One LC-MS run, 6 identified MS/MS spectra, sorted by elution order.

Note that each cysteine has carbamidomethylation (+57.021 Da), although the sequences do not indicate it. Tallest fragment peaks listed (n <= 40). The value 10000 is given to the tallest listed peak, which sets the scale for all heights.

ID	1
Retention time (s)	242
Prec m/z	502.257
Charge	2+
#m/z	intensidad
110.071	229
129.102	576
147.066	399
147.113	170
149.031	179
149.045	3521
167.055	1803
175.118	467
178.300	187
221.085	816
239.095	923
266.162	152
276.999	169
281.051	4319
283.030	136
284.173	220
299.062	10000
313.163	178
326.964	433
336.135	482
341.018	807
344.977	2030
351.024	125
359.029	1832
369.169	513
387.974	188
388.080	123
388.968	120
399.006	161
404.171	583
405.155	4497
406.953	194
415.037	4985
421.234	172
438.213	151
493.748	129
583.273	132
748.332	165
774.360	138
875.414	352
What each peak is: 147.11 y1, 284.17 y2, 421.23 y3, 774.36 y6, 875.41 y7, 438.21 y7²⁺, 583.27 b5, 129.10 y1-H2O, 266.16 y2-H2O, 493.75 precursor-NH3²⁺, 110.07 imm(H)
First choice: KTESHHHK 90%
Matched intensity: 6%
Neutral mass: 1002.499 Da
Order taken from the database: E3-H5

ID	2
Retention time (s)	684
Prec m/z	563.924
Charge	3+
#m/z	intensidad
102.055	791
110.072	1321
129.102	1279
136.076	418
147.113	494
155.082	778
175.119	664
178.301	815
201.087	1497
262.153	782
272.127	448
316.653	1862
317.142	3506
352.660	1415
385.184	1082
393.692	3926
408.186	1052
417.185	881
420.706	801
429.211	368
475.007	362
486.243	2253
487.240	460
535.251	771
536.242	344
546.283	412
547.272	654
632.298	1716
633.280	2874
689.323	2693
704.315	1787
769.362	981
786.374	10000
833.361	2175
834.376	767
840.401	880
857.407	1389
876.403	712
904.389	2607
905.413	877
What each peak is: 175.12 y1, 262.15 y2, 535.25 y5, 632.30 y6, 316.65 y6²⁺, 689.32 y7, 786.37 y8, 393.69 y8²⁺, 857.41 y9, 429.21 y9²⁺, 486.24 b6, 633.28 b7, 317.14 b7²⁺, 704.32 b8, 352.66 b8²⁺, 833.36 b9, 417.19 b9²⁺, 904.39 b10, 769.36 y8-NH3, 385.18 y8-NH3²⁺, 840.40 y9-NH3, 876.40 a10, 155.08 internal PG, 201.09 internal AE, 272.13 internal AEA, 102.06 imm(E)
First choice: RGGSGAM(+15.99)AEAPGPSGESR 99%
Matched intensity: 83%
Neutral mass: 1688.750 Da
Order taken from the database: R1-A6, S14-E16

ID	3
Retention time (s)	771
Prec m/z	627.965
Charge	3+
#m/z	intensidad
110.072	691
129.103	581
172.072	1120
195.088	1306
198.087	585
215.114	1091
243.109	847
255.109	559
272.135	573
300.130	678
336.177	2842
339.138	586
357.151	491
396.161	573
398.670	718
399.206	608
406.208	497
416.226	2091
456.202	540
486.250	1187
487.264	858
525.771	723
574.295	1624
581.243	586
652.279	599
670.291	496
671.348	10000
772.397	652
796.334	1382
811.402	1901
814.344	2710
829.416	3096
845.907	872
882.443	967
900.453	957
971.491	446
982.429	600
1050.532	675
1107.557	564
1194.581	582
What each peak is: 416.23 y4, 487.26 y5, 574.30 y6, 671.35 y7, 336.18 y7²⁺, 772.40 y8, 829.42 y9, 900.45 y10, 971.49 y11, 486.25 y11²⁺, 172.07 b3, 243.11 b4, 300.13 b5, 357.15 b6, 670.29 b11, 814.34 b13, 982.43 b15, 811.40 y9-H2O, 406.21 y9-H2O²⁺, 882.44 y10-H2O, 1050.53 y12-H2O, 525.77 y12-H2O²⁺, 1107.56 y13-H2O, 1194.58 y14-H2O, 339.14 b6-H2O, 396.16 b7-H2O, 581.24 b10-H2O, 652.28 b11-H2O, 796.33 b13-H2O, 215.11 a4, 272.14 a5
First choice: GGGAGGGGGAASGPAAGTPSAPGSR 99%
Matched intensity: 87%
Neutral mass: 1880.873 Da
Order taken from the database: G7-A11, S12-G13, P22-R25

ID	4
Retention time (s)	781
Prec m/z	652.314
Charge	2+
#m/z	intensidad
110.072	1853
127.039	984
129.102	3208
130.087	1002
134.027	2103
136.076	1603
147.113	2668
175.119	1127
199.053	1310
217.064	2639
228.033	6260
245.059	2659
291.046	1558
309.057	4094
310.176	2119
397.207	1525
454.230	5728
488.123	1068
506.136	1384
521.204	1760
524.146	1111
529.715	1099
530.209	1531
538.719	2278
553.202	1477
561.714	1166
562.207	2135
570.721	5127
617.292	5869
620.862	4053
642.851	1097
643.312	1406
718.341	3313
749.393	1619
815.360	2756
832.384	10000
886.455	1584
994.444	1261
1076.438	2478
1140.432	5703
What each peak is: 175.12 y1, 749.39 y6, 886.46 y7, 643.31 precursor-H2O²⁺, 110.07 imm(H), 136.08 imm(Y)
First choice: MASQHSYPLNR 90%
Matched intensity: 9%
Neutral mass: 1302.613 Da
Order taken from the database: M1-Q4, S6-N10

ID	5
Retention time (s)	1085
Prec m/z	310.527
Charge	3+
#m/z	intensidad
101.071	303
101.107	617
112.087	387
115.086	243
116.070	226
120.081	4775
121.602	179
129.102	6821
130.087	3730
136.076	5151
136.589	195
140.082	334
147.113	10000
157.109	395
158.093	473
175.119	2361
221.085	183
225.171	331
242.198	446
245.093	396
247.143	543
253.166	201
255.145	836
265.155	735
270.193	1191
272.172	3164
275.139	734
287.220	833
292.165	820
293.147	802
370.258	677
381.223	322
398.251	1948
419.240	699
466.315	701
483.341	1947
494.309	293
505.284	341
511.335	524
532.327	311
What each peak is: 175.12 y1, 272.17 y2, 136.59 y2²⁺, 419.24 y3, 532.33 y4, 270.19 b2, 398.25 b3, 511.34 b4, 157.11 y1-H2O, 158.09 y1-NH3, 255.15 y2-NH3, 253.17 b2-NH3, 381.22 b3-NH3, 494.31 b4-NH3, 242.20 a2, 370.26 a3, 483.34 a4, 101.07 imm(Q), 112.09 imm(R-NH3), 120.08 imm(F)
First choice: RLQLFPR 99%
Matched intensity: 39%
Neutral mass: 928.559 Da
Order taken from the database: R1-L2

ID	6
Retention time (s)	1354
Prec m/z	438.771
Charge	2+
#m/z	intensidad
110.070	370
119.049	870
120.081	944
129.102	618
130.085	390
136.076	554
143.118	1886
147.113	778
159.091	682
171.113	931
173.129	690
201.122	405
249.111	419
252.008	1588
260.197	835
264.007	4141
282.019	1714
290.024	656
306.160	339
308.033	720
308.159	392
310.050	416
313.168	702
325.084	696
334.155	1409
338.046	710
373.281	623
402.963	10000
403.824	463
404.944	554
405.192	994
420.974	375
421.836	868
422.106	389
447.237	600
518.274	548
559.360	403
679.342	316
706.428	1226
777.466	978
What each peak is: 147.11 y1, 260.20 y2, 373.28 y3, 559.36 y4, 706.43 y5, 777.47 y6, 171.11 b2, 129.10 y1-H2O, 130.09 y1-NH3, 143.12 a2, 405.19 internal AFW, 447.24 internal FWI, 518.27 internal AFWI, 120.08 imm(F), 159.09 imm(W)
First choice: VAFWIIK 99%
Matched intensity: 29%
Neutral mass: 875.527 Da
Order taken from the database: none

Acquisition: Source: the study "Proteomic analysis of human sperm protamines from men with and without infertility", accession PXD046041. Biological source: Homo sapiens. Experimental condition: material: sperm; extract: acid-extracted protamines, gel bands of protamine 1 and 2. Protease used: trypsin. Instrument for these spectra: Orbitrap Fusion Lumos.